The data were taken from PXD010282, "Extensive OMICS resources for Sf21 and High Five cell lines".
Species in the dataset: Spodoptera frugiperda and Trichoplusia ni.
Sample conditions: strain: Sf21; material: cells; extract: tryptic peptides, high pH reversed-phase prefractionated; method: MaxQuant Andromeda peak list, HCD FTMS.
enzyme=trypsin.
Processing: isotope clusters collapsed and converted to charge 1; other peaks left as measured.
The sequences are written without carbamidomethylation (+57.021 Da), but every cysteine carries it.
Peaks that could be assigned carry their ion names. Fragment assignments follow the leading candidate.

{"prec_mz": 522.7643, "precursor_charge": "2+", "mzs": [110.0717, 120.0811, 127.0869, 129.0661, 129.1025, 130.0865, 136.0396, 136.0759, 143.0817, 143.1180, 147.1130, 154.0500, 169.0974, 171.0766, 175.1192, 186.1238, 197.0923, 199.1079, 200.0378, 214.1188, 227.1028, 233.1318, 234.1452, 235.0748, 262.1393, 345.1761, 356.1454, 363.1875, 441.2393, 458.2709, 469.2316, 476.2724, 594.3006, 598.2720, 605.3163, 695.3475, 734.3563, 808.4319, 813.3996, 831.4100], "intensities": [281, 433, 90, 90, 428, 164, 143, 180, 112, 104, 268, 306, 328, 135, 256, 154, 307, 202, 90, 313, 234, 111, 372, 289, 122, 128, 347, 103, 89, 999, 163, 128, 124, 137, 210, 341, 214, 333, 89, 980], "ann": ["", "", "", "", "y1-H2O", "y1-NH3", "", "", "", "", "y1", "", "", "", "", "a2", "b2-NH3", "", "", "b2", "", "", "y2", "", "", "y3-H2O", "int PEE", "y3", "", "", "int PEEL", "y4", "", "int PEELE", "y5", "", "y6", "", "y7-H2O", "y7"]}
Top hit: VNPEELESK, confident
PTMs: none | Elemental formula: C44H73N11O18 | Mass error: +0.5 ppm | Share of listed intensity explained: 46% | Neutral mass: 1043.514 Da